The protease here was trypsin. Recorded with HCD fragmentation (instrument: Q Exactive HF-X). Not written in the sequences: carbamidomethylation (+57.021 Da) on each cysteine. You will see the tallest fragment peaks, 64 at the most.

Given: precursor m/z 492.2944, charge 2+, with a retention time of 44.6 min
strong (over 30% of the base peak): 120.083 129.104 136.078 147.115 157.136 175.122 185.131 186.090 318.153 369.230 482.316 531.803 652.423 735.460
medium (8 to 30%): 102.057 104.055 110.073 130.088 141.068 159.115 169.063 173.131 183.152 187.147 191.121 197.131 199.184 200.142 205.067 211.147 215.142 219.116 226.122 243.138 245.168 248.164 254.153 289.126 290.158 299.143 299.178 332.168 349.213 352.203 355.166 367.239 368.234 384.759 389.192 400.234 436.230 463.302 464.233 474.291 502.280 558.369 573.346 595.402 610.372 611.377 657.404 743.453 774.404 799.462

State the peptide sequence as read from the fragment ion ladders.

A precursor at m/z 492.2944 with charge 2+ means a neutral mass of 982.574 Da.

Here is the y series, read from the C-terminus and starting from water plus a proton (19.018):
y1 175.122: +156.104 = R
y3 369.230: +194.108 = maybe P + P
y4 482.316: +113.086 = L/I
y5 595.402: +113.086 = L/I
y6 652.423: +57.021 = G
y7 799.462: +147.039 = M(+15.99)
The gap from the last y ion to the whole peptide (MH+) is 184.12, which corresponds to a gap that could be A + L/I

The b ladder begins at 1.007 (a proton) and is read from the N-terminus:
b2 185.131: +184.124 = a gap that could be A + L/I
b3 332.168: +147.037 = M(+15.99)
b4 389.192: +57.024 = G
b5 502.280: +113.088 = L/I

Together the steps give [gap 184.124]M(ox)GLL[gap 194.108]R, with each open stretch written as its mass. Any L could be I.

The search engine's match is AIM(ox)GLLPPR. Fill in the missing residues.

The gap of 184.124 is AI, calculated 184.121.
The gap of 194.108 is PP, calculated 194.106.
Calculated mass 982.563 Da; observed 982.574 Da.

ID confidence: 99%
Peak identities: 104.055 [Imm-M] | 157.136 [a2] | 175.122 [y1] | 185.131 [b2] | 318.153 [internal-IM(ox)G] | 332.168 [b3] | 352.203 [y3-NH3] | 368.234 [y7-CH4SO²⁺] | 369.230 [y3] | 389.192 [b4] | 400.234 [y7²⁺] | 482.316 [y4] | 502.280 [b5] | 595.402 [y5] | 652.423 [y6] | 735.460 [y7-CH4SO] | 799.462 [y7]